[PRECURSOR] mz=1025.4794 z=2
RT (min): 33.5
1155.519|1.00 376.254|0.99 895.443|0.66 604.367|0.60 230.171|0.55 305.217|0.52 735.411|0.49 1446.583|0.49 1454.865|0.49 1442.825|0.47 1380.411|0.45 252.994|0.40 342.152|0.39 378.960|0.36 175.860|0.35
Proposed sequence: (+304.21)-AIDMC(+57.02)PNNASYYGNR [highly likely, 90%]
Modified residues: a TMTpro tag on the N-terminus and carbamidomethylation on C5
Elemental formula: C80[13C]7H133N23[15N]2O28S2
Calculated mass: 2048.9369 Da
Error: +3.6 ppm
Explained intensity: 58%
Bonds covered: 4 of 14
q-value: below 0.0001
Organism: Mus musculus
Peak assignments:
m/z 1155.52: y10
m/z 1446.58: y12
m/z 376.25: b1
m/z 604.37: b3
m/z 735.41: b4
m/z 895.44: b5
m/z 305.22: tag ion

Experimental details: Material from Mus musculus was analysed. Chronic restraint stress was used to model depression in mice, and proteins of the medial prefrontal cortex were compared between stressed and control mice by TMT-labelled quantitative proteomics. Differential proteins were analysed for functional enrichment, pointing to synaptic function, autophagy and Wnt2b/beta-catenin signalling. Conditions of this sample: material: medial prefrontal cortex. Peptides were generated by digestion with trypsin. Spectra from Orbitrap Fusion Lumos.